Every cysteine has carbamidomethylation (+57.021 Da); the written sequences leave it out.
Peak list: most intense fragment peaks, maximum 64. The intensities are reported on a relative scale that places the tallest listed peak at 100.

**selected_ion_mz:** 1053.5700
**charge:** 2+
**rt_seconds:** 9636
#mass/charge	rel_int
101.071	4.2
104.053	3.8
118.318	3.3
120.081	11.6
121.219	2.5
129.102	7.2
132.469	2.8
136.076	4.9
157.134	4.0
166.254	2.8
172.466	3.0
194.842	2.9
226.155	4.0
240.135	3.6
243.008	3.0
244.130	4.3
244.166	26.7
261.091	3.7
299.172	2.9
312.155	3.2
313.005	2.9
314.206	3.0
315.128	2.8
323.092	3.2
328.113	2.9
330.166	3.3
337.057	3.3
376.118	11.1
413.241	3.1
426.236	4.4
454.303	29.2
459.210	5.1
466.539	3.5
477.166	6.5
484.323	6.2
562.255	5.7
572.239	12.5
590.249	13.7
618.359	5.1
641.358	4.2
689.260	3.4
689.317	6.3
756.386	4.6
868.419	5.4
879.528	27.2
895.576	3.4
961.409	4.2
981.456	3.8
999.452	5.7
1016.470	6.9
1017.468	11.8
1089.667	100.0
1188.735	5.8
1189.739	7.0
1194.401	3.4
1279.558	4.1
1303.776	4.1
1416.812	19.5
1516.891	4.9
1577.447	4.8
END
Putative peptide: MEDTLVNNVPLPNTLPLPK with an M+1 precursor - 90%
Molecular formula: C94H157N23O29S; Monoisotopic mass: 2104.1238 Da; Matched intensity: 71%; Bonds covered: 10 of 18; Source protein: Protein PRRC2C (PRRC2C, Q9Y520); Location: 2208-2226; Organism: Homo sapiens; Neutral mass: 2105.125 Da (M+1 peak)
Identified fragments: Imm-M at 104.05 | y1-H2O at 129.10 | y2-H2O at 226.16 | y2 at 244.17 | b2 at 261.09 | int. DTL-H2O at 312.16 | int. TLV at 314.21 | int. DTL at 330.17 | b3 at 376.12 | int. LPNT at 426.24 | y4 at 454.30 | int. EDTL at 459.21 | b4 at 477.17 | a5 at 562.26 | b5-H2O at 572.24 | b5 at 590.25 | b6 at 689.32 | y8 at 879.53 | b9-NH3 at 999.45 | b9 at 1016.47 | b9 iso1 at 1017.47 | y10 at 1089.67 | y11 at 1188.74 | y11 iso1 at 1189.74 | y13 at 1416.81

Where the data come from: Species sampled: Homo sapiens. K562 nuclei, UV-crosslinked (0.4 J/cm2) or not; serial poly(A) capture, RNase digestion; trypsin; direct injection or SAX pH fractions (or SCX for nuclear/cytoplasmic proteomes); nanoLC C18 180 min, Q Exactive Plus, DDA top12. Proteolysis: trypsin. Acquired with HCD fragmentation.